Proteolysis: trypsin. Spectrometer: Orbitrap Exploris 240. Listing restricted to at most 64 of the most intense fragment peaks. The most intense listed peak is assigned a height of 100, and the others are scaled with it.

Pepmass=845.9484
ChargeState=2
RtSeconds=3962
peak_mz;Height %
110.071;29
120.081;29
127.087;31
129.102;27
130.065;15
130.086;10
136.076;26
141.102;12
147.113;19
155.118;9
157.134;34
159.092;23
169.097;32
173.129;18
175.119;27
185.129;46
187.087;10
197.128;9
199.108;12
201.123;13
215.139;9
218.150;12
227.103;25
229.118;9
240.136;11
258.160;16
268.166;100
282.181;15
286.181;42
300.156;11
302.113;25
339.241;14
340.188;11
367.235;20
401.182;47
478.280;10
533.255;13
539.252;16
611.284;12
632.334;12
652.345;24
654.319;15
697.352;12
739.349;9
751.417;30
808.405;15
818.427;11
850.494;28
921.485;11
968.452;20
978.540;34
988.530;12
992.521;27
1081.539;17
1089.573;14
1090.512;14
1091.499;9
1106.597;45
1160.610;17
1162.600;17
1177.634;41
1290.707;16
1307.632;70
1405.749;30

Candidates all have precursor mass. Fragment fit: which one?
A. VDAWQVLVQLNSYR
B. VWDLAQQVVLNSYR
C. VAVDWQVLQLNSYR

The answer is VWDLAQQVVLNSYR, option B. Counting the matched b and y ions gives 4 for A, 10 for B and 3 for C.

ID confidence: almost certain, 99%
Fragment annotation:
m/z 401.182: b3
m/z 1106.597: y9
m/z 1177.634: y10
m/z 978.540: y8
m/z 751.417: y6
m/z 1405.749: y12
m/z 175.119: y1
m/z 136.076: imm Y
m/z 652.345: y5
m/z 159.092: imm W
m/z 1160.610: y10-17
m/z 1290.707: y11
m/z 258.160: a2
m/z 539.252: y4
m/z 1089.573: y9-17
m/z 300.156: int. DLA
Further peaks fit a co-eluting peptide: ALTVPELTQQMFDAK, charge 2, m/z 846.44; its peaks: y1 147.113, b2 185.129, y2 218.150, y5 611.284, y6 739.349, y8 968.452, y9 1081.539, y11 1307.632